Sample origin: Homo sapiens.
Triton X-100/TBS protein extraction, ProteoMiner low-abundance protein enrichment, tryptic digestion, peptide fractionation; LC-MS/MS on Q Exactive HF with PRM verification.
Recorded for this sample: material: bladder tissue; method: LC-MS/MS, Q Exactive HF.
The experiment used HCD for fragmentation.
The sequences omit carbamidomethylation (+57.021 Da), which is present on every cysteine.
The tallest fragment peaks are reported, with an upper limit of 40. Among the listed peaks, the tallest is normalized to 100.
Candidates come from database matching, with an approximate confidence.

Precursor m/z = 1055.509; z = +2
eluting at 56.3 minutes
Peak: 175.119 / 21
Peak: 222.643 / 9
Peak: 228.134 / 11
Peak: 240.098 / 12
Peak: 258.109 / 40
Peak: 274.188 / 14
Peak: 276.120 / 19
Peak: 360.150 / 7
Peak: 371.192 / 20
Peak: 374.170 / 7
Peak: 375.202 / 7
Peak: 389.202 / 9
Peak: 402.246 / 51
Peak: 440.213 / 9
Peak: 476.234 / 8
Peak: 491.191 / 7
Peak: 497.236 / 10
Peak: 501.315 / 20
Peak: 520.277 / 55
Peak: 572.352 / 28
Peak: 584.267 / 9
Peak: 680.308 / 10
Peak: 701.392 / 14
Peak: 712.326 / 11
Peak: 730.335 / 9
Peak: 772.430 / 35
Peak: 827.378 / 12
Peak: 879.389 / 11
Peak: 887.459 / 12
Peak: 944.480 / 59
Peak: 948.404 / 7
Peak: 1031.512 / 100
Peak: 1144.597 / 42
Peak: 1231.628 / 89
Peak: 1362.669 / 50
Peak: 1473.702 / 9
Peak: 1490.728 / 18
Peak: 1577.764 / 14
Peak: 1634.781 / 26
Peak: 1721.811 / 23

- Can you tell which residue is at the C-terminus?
  Arginine [R].

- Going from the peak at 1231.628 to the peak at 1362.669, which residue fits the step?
  The two peaks differ by 131.041; this matches methionine (M), residue mass 131.040.

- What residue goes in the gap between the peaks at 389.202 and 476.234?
  With a residue mass of 87.032, serine (S) matches the gap of 87.032.

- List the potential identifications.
  SSTLSGSQMSLSGDAEAVQVR (confidence 0.99)

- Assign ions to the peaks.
  y1 (175.119), int(VQ) (228.134), b3-H2O (258.109), y2 (274.188), b3 (276.120), int(SGSQ) (360.150), b4-H2O (371.192), b4 (389.202), y3 (402.246), b5 (476.234), y4 (501.315), y5 (572.352), y6 (701.392), b8-H2O (730.335), y7 (772.430), b9 (879.389), y8 (887.459), y9 (944.480), b10-H2O (948.404), y10 (1031.512), y11 (1144.597), y12 (1231.628), y13 (1362.669), y14-NH3 (1473.702), y14 (1490.728), y15 (1577.764), y16 (1634.781), y17 (1721.811)